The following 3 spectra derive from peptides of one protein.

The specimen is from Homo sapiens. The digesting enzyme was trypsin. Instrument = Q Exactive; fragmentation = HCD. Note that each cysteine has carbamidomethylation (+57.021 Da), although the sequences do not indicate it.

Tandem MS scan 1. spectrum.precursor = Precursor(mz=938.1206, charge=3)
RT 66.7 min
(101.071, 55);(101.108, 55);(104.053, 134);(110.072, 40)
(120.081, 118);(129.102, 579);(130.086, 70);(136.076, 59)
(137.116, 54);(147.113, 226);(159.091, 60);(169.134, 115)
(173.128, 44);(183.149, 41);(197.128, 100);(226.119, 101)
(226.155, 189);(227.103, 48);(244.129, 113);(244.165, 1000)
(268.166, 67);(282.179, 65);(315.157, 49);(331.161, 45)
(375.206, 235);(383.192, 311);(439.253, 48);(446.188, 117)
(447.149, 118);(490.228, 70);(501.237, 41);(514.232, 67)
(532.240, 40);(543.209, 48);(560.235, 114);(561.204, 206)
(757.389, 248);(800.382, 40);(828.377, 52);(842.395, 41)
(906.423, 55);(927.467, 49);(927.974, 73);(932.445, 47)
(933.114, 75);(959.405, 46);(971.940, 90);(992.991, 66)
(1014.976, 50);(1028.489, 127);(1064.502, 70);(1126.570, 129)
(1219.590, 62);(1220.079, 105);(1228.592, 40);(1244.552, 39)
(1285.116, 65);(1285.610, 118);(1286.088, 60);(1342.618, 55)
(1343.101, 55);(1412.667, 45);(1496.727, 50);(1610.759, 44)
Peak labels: y2 = 244.165 | y1-H2O = 129.102 | int(DGPI) = 383.192 | y7 = 757.389 | y3 = 375.206 | y1 = 147.113 | y2-H2O = 226.155 | immonium M = 104.053 | y20^2+ = 1126.570 | b18^2+ = 1028.489 | b23^2+ isotope = 1285.610 | b4 = 446.188 | int(PV-CO) = 169.134 | b2 = 244.129 | b2-H2O = 226.119 | int(PV) = 197.128 | b17^2+ = 971.940 | y16^2+ isotope = 927.974 | y1-NH3 = 130.086 | y4 = 490.228 | int(GPI) = 268.166 | int(PVADM) = 514.232 | y17^2+ = 992.991 | b23^2+ = 1285.116 | b22^2+ = 1219.590 | immonium W = 159.091 | b16^2+ = 906.423 | immonium Q = 101.071 | a1 = 101.108 | y24^2+ = 1342.618 | b8 = 828.377 | y16^2+ = 927.467 | b2-NH3 = 227.103 | b5-H2O = 543.209 | prec-NH3^3+ = 932.445 | b9 = 959.405 | b3 = 331.161 | b15^2+ = 842.395 | a8 = 800.382 | b11 = 1244.552
Top candidate: KDSDDGPIMWVRPGEQMIPVADMPK
Match confidence: 0.99

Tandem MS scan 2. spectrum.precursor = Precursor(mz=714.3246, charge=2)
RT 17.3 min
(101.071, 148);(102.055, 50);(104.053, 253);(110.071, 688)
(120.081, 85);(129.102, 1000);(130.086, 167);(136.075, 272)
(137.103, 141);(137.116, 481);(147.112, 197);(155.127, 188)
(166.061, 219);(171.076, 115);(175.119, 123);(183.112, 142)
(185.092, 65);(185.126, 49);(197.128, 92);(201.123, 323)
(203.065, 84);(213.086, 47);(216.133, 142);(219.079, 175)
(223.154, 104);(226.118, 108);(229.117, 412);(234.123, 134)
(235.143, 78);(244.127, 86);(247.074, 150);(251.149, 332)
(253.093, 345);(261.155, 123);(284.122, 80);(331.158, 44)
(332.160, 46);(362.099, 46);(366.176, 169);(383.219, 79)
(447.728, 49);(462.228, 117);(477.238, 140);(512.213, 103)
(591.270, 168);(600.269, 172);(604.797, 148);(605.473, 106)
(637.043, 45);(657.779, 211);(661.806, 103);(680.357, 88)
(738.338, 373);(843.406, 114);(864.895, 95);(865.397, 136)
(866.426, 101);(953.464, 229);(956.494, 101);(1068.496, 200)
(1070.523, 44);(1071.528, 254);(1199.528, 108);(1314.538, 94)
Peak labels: y1-H2O = 129.102 | b2 = 229.117 | y6 = 738.338 | a2 = 201.123 | immonium M = 104.053 | y8 = 953.464 | y11^2+ = 657.779 | y9 = 1068.496 | y1 = 147.112 | y10^2+ = 600.269 | y5 = 591.270 | y1-NH3 = 130.086 | y8^2+ = 477.238 | y2 = 261.155 | y4 = 462.228 | y10 = 1199.528 | y7 = 866.426 | y2-NH3 = 244.127 | immonium F = 120.081 | immonium E = 102.055 | int(DMD) = 362.099 | a3 = 332.160 | y3-NH3 = 331.158
Top candidate: IDMDSKFENSNK
Match confidence: 0.99

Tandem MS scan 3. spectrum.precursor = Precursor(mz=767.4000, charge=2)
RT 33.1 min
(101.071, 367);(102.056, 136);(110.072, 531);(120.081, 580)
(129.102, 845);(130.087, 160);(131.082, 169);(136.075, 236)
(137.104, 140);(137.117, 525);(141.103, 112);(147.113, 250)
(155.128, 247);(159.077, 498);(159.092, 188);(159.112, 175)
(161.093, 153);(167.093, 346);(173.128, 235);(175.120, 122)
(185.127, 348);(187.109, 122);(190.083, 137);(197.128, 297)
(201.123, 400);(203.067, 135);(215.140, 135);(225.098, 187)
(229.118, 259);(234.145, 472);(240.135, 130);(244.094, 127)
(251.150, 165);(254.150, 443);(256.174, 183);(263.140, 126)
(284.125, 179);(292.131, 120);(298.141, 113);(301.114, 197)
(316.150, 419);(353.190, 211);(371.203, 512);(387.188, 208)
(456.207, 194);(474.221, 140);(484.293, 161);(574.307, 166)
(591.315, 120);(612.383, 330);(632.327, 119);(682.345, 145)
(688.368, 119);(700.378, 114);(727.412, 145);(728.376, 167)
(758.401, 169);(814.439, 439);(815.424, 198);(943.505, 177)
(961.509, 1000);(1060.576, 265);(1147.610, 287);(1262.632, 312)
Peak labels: y8 = 961.509 | y1-H2O = 129.102 | immonium F = 120.081 | immonium H = 110.072 | y3 = 371.203 | b2 = 159.077 | y2 = 234.145 | b3-H2O = 254.150 | y7 = 814.439 | int(SLD) = 316.150 | int(SL) = 201.123 | y5 = 612.383 | y11 = 1262.632 | y10 = 1147.610 | y9 = 1060.576 | int(LD) = 229.118 | y1 = 147.113 | int(SL-CO) = 173.128 | y3-H2O = 353.190 | b4 = 387.188 | b5-H2O = 456.207 | int(HS) = 225.098 | y8-H2O = 943.505 | int(SV-CO) = 159.112 | prec-H2O^2+ = 758.401 | a2 = 131.082 | y10^2+ = 574.307 | int(LH) = 251.150 | y4 = 484.293 | y1-NH3 = 130.087 | y6 = 727.412 | b5 = 474.221 | int(DS) = 203.067 | int(SV) = 187.109 | y12^2+ = 688.368 | int(SLD-H2O) = 298.141
Top candidate: ASLDSVFSDKLHSK
Match confidence: 0.99

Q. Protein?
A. Lysine-specific demethylase RSBN1L (RSBN1L, Q6PCB5).

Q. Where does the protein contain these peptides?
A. KDSDDGPIMWVRPGEQMIPVADMPK (511-535), ASLDSVFSDKLHSK (733-746), IDMDSKFENSNK (800-811).

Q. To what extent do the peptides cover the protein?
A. The peptides include 51 of the 846 residues of the protein (6%).